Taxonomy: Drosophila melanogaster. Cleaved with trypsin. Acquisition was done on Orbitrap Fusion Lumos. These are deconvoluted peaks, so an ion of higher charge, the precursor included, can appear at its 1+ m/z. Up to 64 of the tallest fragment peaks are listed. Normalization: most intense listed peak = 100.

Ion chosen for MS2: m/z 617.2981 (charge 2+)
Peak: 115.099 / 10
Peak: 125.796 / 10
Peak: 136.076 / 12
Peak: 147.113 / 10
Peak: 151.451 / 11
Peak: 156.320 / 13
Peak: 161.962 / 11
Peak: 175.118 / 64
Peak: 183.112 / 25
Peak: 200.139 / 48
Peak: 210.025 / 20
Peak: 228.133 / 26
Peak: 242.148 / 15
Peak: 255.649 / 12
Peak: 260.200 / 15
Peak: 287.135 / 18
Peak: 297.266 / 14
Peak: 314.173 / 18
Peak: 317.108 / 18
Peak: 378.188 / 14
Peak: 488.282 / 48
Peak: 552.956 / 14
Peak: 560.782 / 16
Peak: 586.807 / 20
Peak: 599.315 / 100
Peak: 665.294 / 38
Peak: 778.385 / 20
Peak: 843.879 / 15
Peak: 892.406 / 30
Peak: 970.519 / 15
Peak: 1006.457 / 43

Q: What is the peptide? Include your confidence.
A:
1. NLNNISNDMAK	99%

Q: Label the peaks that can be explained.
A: y1 at 147.113; y6 at 665.294; y7 at 778.385; y8 at 892.406; y9 at 1006.457; b2 at 228.133; a2 at 200.139; SND internal at 317.108

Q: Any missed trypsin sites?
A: Zero missed sites.

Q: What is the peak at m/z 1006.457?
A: m/z: 1006.457 | Ion: y9 | Description: the last 9 residues (NNISNDMAK), charge 1+

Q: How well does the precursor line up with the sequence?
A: The theoretical value, m/z 617.2982, yields a relative error of -0.2 ppm.